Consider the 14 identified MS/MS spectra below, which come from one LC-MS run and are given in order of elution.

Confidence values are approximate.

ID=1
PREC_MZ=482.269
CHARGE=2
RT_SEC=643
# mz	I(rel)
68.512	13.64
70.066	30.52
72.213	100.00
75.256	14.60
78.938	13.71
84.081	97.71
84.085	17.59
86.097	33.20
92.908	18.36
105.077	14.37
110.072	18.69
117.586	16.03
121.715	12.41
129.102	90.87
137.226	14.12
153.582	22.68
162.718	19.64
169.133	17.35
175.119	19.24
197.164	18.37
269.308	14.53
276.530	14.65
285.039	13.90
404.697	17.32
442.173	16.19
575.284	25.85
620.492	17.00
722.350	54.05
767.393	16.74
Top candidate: KLFSQNAR 0.90
Bond coverage: 3 of 7 | Stretches of unproven order: K1-L2, S4-A7
Peak identities: immonium K-NH3 (84.081) | y6+ (722.350) | immonium L/I (86.097) | y5+ (575.284) | y1+ (175.119)

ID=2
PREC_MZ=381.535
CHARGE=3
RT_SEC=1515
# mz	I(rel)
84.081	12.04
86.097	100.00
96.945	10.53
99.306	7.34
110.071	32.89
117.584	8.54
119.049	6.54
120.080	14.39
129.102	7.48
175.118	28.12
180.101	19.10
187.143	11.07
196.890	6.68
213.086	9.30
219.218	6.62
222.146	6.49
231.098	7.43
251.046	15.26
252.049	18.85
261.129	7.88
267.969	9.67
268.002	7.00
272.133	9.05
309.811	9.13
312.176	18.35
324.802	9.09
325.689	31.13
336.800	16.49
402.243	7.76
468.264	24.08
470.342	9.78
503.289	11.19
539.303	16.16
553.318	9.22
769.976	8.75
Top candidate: LM(+15.99)ETLAGVHR 0.98
Bond coverage: 5 of 9 | Stretches of unproven order: L1-M2, E3-L5, G7-V8
Peak identities: immonium L/I (86.097) | immonium H (110.071) | y1+ (175.118) | y4+ (468.264) | y2+ (312.176) | y5+ (539.303) | int ET-H2O (213.086) | b2+ (261.129) | int ET (231.098)

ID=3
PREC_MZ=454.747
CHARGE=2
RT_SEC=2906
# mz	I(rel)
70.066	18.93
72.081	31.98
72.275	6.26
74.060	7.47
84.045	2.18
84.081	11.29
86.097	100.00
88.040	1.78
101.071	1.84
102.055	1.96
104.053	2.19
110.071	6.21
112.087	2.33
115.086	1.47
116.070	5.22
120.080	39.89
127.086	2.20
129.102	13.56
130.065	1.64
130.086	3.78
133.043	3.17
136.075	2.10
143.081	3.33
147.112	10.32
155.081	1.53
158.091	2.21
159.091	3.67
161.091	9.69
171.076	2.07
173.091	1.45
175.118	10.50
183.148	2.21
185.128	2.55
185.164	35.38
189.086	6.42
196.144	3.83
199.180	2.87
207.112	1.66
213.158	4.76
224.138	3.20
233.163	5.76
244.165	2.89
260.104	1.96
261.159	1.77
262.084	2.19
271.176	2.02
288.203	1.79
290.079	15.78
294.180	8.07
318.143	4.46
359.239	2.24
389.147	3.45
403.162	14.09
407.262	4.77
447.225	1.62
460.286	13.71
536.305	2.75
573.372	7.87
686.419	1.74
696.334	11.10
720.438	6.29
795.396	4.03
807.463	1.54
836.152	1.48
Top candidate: LVC(+57.02)ELFK 0.99
Bond coverage: 6 of 6 | Stretches of unproven order: none
Peak identities: immonium L/I (86.097) | immonium F (120.080) | a2+ (185.164) | immonium V (72.081) | int C(+57.02)E (290.079) | int C(+57.02)EL (403.162) | y1-H2O+ (129.102) | immonium K-NH3 (84.081) | y5+ (696.334) | y1+ (147.112) | y2+ (294.180) | int LF-CO (233.163) | y3+ (407.262) | b2+ (213.158) | y6+ (795.396) | y1-NH3+ (130.086) | int VC(+57.02)E (389.147) | immonium C(cam) (133.043) | y4+ (536.305) | int C(+57.02)E-CO (262.084) | immonium E-H2O (84.045) | int VC(+57.02) (260.104) | immonium E (102.055) | int LF (261.159)
Likely interfering peptide: TSFITALR, 2+, precursor 454.76. Ions: y1+ (175.118) | b2+ (189.086) | y2+ (288.203) | y3+ (359.239) | y4+ (460.286) | y5+ (573.372) | y6+ (720.438) | y7+ (807.463)

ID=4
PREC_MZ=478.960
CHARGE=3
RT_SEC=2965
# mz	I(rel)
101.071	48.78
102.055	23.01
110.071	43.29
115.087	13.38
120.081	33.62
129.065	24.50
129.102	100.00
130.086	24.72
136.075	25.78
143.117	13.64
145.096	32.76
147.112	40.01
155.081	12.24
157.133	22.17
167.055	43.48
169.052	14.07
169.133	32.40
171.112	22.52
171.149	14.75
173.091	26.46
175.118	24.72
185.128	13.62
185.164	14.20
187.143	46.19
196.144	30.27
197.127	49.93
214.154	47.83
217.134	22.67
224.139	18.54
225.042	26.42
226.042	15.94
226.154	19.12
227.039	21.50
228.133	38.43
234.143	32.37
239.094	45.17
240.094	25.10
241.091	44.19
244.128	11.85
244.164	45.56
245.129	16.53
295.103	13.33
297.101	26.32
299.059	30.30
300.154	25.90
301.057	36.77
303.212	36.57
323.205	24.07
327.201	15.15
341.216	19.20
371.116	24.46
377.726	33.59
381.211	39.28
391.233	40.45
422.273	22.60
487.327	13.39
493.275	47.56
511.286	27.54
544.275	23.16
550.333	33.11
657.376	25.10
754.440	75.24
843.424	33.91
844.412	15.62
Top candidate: QIVVQLPGVKEPK 0.90
Bond coverage: 4 of 12 | Stretches of unproven order: Q1-V3, V4-L6, P7-E11
Peak identities: y1-H2O+ (129.102) | y7+ (754.440) | a1+ (101.071) | a2+ (214.154) | y2+ (244.164) | y1+ (147.112) | y7++ (377.726) | b5-H2O+ (550.333) | int PGVKE (511.286) | y1-NH3+ (130.086) | b3-H2O+ (323.205) | immonium E (102.055) | b4-H2O+ (422.273) | b3+ (341.216) | y2-H2O+ (226.154) | b2-H2O+ (224.139) | int VVQ (327.201)
Likely interfering peptide: LGELYFSK, 2+, precursor 478.76. Ions: b2+ (171.112) | y2+ (234.143) | b3+ (300.154) | y3+ (381.211) | y4+ (544.275) | y7+ (843.424)

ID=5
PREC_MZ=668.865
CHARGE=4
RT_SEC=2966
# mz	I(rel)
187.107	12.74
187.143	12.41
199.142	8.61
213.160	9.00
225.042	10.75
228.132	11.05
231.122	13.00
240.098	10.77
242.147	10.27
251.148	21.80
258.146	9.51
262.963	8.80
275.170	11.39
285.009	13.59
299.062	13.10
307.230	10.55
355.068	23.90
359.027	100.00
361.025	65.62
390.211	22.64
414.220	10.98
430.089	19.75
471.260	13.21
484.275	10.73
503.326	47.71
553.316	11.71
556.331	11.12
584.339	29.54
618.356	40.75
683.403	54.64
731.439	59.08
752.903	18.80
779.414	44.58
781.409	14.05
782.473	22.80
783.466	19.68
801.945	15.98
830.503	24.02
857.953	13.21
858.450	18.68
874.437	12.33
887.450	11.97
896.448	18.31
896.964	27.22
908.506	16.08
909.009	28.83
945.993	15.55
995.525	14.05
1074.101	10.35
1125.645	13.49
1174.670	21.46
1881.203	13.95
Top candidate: KAGVDLVVVDTAHGHSQQVLDTVKR 0.90
Bond coverage: 11 of 24 | Stretches of unproven order: K1-D5, D10-A12, H13-Q17, T22-R25
Peak identities: y6+ (731.439) | b7+ (683.403) | y4+ (503.326) | y14-H2O++ (779.414) | y5+ (618.356) | b6+ (584.339) | y7+ (830.503) | b8+ (782.473) | y13++ (752.903) | b17++ 13C (858.450) | y16++ (896.448) | y17++ (945.993) | y18++ (995.525) | b5+ (471.260) | b17++ (857.953) | y16-H2O++ (887.450) | int AGV (228.132)

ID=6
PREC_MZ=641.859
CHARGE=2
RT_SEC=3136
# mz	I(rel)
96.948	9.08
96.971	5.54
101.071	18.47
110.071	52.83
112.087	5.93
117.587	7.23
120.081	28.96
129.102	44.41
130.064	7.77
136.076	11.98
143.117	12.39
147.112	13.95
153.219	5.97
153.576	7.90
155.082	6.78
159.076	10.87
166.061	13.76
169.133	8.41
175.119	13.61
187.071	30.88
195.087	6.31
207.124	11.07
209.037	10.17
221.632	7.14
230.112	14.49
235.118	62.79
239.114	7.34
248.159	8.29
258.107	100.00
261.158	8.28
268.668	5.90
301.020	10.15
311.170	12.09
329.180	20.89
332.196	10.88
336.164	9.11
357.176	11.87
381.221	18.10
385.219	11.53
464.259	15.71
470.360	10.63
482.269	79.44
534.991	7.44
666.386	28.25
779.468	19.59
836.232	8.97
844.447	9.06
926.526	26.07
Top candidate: ADAVFLALPHTK 0.99
Bond coverage: 9 of 11 | Stretches of unproven order: A1-D2, A7-L8
Peak identities: b3+ (258.107) | y4+ (482.269) | int PH (235.118) | immonium H (110.071) | y1-H2O+ (129.102) | b2+ (187.071) | immonium F (120.081) | y6+ (666.386) | a4+ (329.180) | y7+ (779.468) | y4-H2O+ (464.259) | a3+ (230.112) | y1+ (147.112) | b4+ (357.176) | y3+ (385.219) | int PH-CO (207.124) | int FLA (332.196) | a2+ (159.076) | int PHT (336.164) | y2+ (248.159) | int FL (261.158) | int HT (239.114)

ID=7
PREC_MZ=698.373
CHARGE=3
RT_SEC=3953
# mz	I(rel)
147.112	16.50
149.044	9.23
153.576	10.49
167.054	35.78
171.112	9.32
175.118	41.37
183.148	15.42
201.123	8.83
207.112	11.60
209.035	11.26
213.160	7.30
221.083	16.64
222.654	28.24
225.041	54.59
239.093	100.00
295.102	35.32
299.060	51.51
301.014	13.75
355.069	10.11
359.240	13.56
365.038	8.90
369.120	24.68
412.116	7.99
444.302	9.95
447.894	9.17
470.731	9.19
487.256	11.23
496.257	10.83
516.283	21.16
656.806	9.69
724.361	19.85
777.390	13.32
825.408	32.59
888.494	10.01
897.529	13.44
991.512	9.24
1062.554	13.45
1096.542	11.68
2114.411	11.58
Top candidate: AYRESLGLTAPEFVDLRR 0.90
Bond coverage: 5 of 17 | Stretches of unproven order: A1-G7, L8-T9, P11-D15, L16-R17
Peak identities: y1+ (175.118) | b15++ (825.408) | y3++ (222.654) | y8++ (516.283) | b10+ (1062.554) | b7+ (777.390) | a2+ (207.112) | b9-H2O++ (487.256) | b9++ (496.257) | y3+ (444.302) | b9+ (991.512)

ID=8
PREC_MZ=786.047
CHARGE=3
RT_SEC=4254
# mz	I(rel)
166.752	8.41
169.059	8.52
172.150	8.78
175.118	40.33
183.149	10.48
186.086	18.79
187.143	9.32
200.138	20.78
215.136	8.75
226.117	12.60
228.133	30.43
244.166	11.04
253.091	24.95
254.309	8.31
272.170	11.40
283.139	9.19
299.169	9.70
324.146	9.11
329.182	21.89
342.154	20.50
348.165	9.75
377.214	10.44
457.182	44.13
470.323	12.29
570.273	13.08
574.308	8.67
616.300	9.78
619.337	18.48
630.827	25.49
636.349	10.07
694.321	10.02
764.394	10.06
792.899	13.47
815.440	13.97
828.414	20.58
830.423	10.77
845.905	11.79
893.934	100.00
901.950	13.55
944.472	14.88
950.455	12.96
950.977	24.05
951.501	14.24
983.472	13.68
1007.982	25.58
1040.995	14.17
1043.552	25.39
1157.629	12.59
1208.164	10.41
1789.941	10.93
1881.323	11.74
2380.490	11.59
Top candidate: GFHDIPWGADLAGREDLETTR 0.90
Bond coverage: 8 of 20 | Stretches of unproven order: G1-H3, P6-D10, L11-D16, L17-E18
Peak identities: y16++ (893.934) | b4+ (457.182) | y1+ (175.118) | y18++ (1007.982) | y11++ (630.827) | b3+ (342.154) | y5+ (619.337) | b19++ (1040.995) | b5+ (570.273) | y3+ (377.214) | b3-H2O+ (324.146)

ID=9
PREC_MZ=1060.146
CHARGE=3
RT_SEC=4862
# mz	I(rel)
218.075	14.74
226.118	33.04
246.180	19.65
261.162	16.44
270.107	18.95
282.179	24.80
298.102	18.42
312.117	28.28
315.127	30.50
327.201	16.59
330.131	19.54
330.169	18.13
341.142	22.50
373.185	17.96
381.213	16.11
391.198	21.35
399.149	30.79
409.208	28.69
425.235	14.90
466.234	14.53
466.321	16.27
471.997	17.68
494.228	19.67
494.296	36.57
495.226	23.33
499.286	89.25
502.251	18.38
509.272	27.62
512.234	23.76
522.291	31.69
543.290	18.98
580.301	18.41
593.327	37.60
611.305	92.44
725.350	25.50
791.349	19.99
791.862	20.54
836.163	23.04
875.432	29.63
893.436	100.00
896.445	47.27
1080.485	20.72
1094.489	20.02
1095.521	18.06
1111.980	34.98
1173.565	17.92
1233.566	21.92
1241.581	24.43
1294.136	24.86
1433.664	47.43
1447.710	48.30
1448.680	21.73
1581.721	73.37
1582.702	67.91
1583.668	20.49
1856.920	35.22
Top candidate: EAESILAQNPSYFM(+15.99)PDQFSNPANPAMHR 0.90
Bond coverage: 7 of 27 | Stretches of unproven order: E1-E3, S4-N9, P10-M14, P15-Q17, F18-N20, P21-A22, P24-R28
Peak identities: y8+ (893.436) | y5+ (611.305) | y14+ (1581.721) | b13-NH3+ (1433.664) | y19++ (1111.980) | b4-H2O+ (399.149) | b3-H2O+ (312.117) | y6+ (725.350) | y11+ (1241.581) | b5-H2O+ (512.234) | int PSYF (495.226) | int PDQ (341.142) | b3+ (330.131)

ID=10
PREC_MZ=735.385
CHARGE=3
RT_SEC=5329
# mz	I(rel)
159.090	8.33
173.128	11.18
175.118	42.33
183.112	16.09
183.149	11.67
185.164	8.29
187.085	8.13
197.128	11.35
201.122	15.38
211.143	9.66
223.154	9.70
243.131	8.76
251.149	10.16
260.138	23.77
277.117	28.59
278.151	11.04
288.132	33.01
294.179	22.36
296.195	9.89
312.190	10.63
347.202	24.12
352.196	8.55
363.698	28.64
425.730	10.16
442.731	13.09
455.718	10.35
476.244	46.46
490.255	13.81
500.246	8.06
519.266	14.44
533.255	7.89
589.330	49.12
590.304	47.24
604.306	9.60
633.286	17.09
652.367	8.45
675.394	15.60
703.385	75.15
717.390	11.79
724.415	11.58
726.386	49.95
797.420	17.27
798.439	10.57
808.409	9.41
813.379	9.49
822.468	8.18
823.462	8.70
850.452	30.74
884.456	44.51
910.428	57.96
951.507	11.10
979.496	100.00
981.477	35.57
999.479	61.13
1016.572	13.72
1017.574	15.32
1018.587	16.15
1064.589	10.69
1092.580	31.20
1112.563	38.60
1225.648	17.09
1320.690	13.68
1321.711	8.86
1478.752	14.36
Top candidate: RYAQALFELLDSAHIEATR 0.99
Bond coverage: 14 of 18 | Stretches of unproven order: R1-Q4, A17-T18
Peak identities: b8+ (979.496) | b6+ (703.385) | y9+ (999.479) | y6+ (726.386) | y5+ (589.330) | b5+ (590.304) | y4+ (476.244) | y8+ (884.456) | y1+ (175.118) | y10+ (1112.563) | y9-H2O+ (981.477) | b9+ (1092.580) | b7+ (850.452) | y6++ (363.698) | int FE (277.117) | y3+ (347.202) | b4++ (260.138) | y7+ (797.420) | y11+ (1225.648) | a6+ (675.394) | b4+ (519.266) | b13+ (1478.752) | b8++ (490.255) | b11+ (1320.690) | y8++ (442.731) | a8+ (951.507) | a9+ (1064.589) | int HI (251.149) | b7++ (425.730) | int HI-CO (223.154) | b14++ (808.409) | int EL (243.131) | b6++ (352.196) | y9++ (500.246)

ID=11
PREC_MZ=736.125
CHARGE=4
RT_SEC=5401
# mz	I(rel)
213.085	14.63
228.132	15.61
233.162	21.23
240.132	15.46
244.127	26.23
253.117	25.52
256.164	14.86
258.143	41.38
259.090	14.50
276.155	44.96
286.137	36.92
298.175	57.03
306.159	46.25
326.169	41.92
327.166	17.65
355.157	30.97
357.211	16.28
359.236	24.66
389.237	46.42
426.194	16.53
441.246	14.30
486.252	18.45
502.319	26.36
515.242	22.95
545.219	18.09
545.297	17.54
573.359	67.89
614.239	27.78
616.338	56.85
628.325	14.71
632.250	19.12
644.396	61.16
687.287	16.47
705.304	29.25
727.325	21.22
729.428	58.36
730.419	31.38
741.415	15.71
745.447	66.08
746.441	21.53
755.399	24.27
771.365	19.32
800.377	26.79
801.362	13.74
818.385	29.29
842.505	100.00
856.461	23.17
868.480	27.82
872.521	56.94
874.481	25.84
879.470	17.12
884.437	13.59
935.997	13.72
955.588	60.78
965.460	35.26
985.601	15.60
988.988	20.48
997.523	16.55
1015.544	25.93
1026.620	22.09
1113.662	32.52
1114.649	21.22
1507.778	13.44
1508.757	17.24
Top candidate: (+42.01)-M(+15.99)ELYESLFIIRPSVSDEETAALIEK 0.90
Bond coverage: 10 of 24 | Stretches of unproven order: M1-L3, Y4-F8, I10-E17, E24-K25
Peak identities: y5+ (573.359) | y7+ (745.447) | y6+ (644.396) | y3+ (389.237) | y2+ (276.155) | y2-H2O+ (258.143) | y4+ (502.319) | int TAA (244.127) | y8+ (874.481) | y8-H2O+ (856.461) | y16++ (879.470) | int TAAL (357.211) | int AAL (256.164) | y22++++ (628.325) | y17++ (935.997)

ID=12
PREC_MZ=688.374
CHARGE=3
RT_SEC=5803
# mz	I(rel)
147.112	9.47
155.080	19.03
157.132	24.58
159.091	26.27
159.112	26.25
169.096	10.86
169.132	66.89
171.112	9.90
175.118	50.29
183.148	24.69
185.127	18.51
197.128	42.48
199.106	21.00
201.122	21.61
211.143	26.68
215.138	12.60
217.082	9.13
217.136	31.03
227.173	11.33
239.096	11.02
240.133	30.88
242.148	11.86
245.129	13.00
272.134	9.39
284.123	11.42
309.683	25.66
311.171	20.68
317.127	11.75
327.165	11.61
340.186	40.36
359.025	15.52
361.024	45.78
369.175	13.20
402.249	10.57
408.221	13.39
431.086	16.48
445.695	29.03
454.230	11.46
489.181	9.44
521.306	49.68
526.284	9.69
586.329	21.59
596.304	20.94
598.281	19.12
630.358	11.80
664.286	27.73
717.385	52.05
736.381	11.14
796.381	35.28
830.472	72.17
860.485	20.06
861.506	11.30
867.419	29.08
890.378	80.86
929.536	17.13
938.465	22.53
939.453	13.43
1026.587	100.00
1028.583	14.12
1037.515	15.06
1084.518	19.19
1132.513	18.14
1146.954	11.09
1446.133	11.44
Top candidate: APTPSAAAEAAVPVLSEVLNR 0.99
Bond coverage: 13 of 20 | Stretches of unproven order: A1-P2, T3-S5, A8-E9, E17-V18, L19-N20
Peak identities: y9+ (1026.587) | y7+ (830.472) | y6+ (717.385) | y1+ (175.118) | b9+ (796.381) | b10+ (867.419) | b11+ (938.465) | b7+ (596.304) | y8+ (929.536) | b12+ (1037.515) | a3+ (242.148) | y5+ (630.358) | int PSAA (327.165) | b5+ (454.230) | b2+ (169.096) | y3+ (402.249) | int PVLSE (526.284) | y2-NH3+ (272.134)

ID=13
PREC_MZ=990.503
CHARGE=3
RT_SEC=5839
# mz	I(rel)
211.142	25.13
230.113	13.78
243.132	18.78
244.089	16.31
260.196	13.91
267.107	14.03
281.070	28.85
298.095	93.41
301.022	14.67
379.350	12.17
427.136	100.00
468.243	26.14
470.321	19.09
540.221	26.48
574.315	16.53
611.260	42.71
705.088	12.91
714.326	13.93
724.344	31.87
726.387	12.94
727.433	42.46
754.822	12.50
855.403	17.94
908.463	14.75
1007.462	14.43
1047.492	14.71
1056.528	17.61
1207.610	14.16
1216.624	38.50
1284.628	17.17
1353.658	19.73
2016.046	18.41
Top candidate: C(+57.02)HELALLADELLHTHGSDVMPLEQLK 0.90
Bond coverage: 9 of 25 | Stretches of unproven order: C1-H2, L7-A8, D9-H15, G16-M20, P21-Q24, L25-K26
Peak identities: b3+ (427.136) | b2+ (298.095) | b5+ (611.260) | y6+ (727.433) | y11+ (1216.624) | b6+ (724.344) | b4+ (540.221) | int PLEQ (468.243) | int PL (211.142) | int EL (243.132) | b8+ (908.463) | b19-H2O++ (1047.492) | int HE (267.107) | y2+ (260.196)

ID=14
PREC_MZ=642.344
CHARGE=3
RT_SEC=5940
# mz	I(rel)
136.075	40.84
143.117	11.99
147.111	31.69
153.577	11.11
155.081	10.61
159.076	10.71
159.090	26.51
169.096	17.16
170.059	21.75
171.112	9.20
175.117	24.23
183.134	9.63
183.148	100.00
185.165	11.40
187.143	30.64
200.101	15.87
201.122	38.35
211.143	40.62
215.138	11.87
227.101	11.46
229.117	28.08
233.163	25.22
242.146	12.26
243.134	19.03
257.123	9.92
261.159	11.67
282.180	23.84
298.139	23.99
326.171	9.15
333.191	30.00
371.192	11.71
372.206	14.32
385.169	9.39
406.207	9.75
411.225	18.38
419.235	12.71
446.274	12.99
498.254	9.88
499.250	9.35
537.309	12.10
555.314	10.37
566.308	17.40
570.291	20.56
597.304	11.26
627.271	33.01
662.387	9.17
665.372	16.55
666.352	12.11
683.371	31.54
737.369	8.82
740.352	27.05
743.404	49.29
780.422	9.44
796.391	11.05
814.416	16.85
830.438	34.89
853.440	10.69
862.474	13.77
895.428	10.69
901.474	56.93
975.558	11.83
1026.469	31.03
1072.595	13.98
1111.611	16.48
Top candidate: AGAQELLMPIASPAELWK 0.99
Bond coverage: 10 of 17 | Stretches of unproven order: A1-A3, Q4-L6, P9-I10, P13-E15
Peak identities: y8+ (901.474) | y6+ (743.404) | y7+ (830.438) | y1+ (147.111) | b7+ (683.371) | y2+ (333.191) | immonium W (159.090) | int PAE (298.139) | int PIA (282.180) | b6+ (570.291) | int PAEL (411.225) | b8+ (814.416) | y10+ (1111.611) | b3+ (200.101) | y6++ (372.206) | y3+ (446.274) | int QEL (371.192) | int PAELW (597.304) | b8-H2O+ (796.391) | int GAQ (257.123) | int SPAE (385.169)

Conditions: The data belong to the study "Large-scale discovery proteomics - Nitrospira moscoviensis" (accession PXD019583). The sample derives from Nitrospira moscoviensis. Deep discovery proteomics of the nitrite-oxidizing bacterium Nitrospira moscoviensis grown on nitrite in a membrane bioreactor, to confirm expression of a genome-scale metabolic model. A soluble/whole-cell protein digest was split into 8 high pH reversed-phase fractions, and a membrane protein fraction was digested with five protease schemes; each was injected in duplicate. Sample conditions: run type: fraction series; strain: M-1; genome: NZ_CP011801.1; material: cells; medium: NOB mineral salts medium with nitrite; setting: membrane bioreactor, steady state; extract: soluble protein fraction, high pH reversed-phase fractionated; fraction: high pH fraction 6. Digestion of the proteins employed trypsin. Which instrument? Q Exactive.